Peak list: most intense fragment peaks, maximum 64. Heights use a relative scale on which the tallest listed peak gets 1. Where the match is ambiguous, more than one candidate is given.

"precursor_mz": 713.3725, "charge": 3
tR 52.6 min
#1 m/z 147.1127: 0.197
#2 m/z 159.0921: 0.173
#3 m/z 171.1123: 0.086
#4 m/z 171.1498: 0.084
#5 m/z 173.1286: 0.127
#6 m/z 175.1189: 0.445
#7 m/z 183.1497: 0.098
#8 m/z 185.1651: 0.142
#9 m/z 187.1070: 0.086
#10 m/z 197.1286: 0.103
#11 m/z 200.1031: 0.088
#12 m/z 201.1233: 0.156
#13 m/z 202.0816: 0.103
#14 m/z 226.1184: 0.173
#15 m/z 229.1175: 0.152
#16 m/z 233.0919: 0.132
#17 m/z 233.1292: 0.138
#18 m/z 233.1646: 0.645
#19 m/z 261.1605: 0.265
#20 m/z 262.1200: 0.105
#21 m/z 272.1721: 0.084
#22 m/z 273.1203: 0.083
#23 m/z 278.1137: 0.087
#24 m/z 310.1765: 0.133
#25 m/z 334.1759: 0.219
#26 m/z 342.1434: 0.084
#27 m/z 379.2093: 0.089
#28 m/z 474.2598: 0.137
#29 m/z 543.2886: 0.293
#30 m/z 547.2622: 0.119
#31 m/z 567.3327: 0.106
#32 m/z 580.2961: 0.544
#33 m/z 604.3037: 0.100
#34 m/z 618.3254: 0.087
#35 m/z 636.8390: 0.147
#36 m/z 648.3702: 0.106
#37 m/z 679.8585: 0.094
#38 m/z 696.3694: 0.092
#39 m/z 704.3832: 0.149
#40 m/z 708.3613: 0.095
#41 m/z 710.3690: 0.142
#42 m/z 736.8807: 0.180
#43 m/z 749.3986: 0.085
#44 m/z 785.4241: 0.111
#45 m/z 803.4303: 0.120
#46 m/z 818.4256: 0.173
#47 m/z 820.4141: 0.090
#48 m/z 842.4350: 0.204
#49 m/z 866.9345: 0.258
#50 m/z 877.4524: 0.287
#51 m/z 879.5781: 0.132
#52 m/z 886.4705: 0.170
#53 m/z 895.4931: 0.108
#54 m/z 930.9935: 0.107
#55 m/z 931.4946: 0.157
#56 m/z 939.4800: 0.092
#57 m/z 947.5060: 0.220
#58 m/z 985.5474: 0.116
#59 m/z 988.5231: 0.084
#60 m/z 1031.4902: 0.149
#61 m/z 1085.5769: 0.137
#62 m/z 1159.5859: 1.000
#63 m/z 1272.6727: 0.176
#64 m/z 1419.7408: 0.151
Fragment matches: {"147.1127": "y1+", "704.3832": "y5+", "947.5060": "y8+", "474.2598": "y8++", "1159.5859": "y10+", "580.2961": "y10++", "1272.6727": "y11+", "636.8390": "y11++", "1419.7408": "y12+", "710.3690": "y12++", "803.4303": "y14++", "939.4800": "y17++", "261.1605": "b2+", "233.1646": "a2+", "273.1203": "int NSA", "334.1759": "int SVF"}
Top candidate: LFNSASVFLPDGSVHTYRK, probability 0.99
Elemental formula: C98H148N26O28
Precursor error: +0.0 ppm
Matched intensity: 40%
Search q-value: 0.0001
Protein match: Nitrilase/cyanide hydratase and apolipoprotein N-acyltransferase (Moth_2086, Q2RGR0)
Protein's organism: Moorella thermoacetica
Stretches of unproven order: L1-F2, N3-A5, S6-V7, P10-D11, G12-V14, H15-R18

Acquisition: The biological source of the sample is Moorella thermoacetica ATCC 39073. Conditions of this sample: strain: ATCC 39073; material: spores; treatment: sporulation at 55 °C; medium: meat liver agar; extract: total spore protein extract. The enzyme used for digestion was trypsin. Mass spectrometer Exactive Plus, fragmentation HCD.